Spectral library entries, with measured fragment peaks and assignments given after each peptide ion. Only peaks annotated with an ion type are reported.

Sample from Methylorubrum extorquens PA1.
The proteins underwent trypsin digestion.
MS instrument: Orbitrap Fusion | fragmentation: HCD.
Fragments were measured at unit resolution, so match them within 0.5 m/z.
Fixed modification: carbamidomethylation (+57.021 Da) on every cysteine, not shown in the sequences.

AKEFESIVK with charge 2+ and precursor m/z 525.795
[
120.1   3 imm. F
129.1   100 y1-H2O
147.0   18 y1
183.1   4 b2-NH3
200.1   32 b2
246.3   9 y2
311.2   6 b3-H2O
329.2   13 b3
359.4   2 y3
446.3   9 y4
490.4   32 y8^2
517.0   9 precursor-H2O^2
575.4   5 y5
576.4   2 y5 13C
588.4   10 b5-NH3
722.5   24 y6
805.4   4 b7
851.6   80 y7
852.6   17 y7 13C
904.6   7 b8
]
How sure: 99%

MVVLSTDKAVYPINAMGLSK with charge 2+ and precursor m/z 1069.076
[
129.2   28 y1-H2O
203.1   19 a2
231.1   61 b2
234.1   34 y2
330.3   65 b3
404.4   48 y4
415.4   23 a4
530.4   26 b5
535.5   40 y5
606.6   29 y6
613.4   22 b6-H2O
720.5   24 y7
848.1   17 y16^2
874.5   31 b8
904.6   73 y17^2
927.6   19 b9-H2O
930.7   100 y9
931.8   21 y9 13C
945.6   60 b9
954.2   45 y18^2
1044.8   85 b10
1045.9   23 b10 13C
1060.5   62 precursor-H2O^2
1093.7   76 y10
1094.7   29 y10 13C
1192.9   58 y11
1207.7   80 b11
1263.6   19 y12
1507.0   31 y14
1608.0   18 y15
]
How sure: 99%

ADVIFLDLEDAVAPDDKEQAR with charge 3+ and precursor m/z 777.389
[
120.1   6 imm. F
187.0   14 b2
258.1   8 a3
286.1   76 b3
371.3   17 a4 or y10-H2O^3
399.2   11 b4
479.9   10 y8^2
515.4   13 y9^2
546.5   7 b5
600.5   7 y11^2
631.5   8 y5
657.9   13 y12^2
722.4   6 y13^2
836.7   50 y15^2
893.3   60 y16^2
958.5   18 y8
959.5   13 y8 13C
966.8   100 y17^2
1023.3   26 y18^2
1029.6   33 y9
1030.6   11 y9 13C
1128.7   5 y10
1314.8   6 y12
]
How sure: 99%